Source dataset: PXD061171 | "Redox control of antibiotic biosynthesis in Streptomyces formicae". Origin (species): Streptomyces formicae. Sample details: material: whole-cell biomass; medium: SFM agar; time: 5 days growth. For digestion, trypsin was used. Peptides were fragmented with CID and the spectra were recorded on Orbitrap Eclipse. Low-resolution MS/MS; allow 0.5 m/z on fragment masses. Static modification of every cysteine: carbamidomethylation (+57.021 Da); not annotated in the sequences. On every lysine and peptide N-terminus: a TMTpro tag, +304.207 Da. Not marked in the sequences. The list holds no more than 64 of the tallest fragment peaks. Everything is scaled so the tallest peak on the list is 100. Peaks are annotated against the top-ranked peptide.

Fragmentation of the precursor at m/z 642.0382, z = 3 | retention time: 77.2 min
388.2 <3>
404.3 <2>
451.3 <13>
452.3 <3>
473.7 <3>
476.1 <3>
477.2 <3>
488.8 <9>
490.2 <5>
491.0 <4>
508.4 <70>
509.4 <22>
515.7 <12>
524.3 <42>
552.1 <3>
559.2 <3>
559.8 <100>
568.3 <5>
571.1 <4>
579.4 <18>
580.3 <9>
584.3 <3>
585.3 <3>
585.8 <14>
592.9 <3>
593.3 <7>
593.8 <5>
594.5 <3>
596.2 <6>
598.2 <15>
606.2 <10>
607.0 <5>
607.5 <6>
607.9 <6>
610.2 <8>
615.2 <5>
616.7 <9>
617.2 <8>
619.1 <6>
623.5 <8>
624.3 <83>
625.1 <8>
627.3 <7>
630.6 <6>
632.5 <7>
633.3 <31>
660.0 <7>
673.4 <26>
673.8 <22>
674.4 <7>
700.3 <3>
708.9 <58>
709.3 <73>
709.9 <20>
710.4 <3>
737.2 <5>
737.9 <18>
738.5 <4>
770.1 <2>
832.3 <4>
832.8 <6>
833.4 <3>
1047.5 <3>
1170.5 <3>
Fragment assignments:
451.3  y_1
452.3  y_1 M+1
508.4  y_2
509.4  y_2 M+1
579.4  y_3
580.3  y_3 M+1
616.7  b_9++
673.4  b_10++
709.3  b_11++
Assignment: QDVGQLATDLAGK, probability 90%
Precursor error: +0.3 ppm
Intensity explained: 28%
Bonds covered: 4 of 12
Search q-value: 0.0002
From protein: ATP synthase subunit b (atpF, A0A291QGD3)
Protein positions: 139-151
Species: Streptomyces formicae
Measured neutral mass: 1923.093 Da